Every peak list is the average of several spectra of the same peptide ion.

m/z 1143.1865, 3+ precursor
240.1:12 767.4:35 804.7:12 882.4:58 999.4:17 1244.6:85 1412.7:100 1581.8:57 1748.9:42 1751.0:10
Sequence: PPSPSADDDWGKEPEAPAPAPAPAAEEDEQEVK, low
Peak annotations: y11 = 1244.6, y13 = 1412.7, y17 = 1748.9, b8 = 767.4, b9 = 882.4, b15^2 = 804.7, b20-H2O^2 = 999.4

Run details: The biological source of the sample is Zea mays. Which fragmentation method? HCD. Fragment tolerance: 0.5 m/z.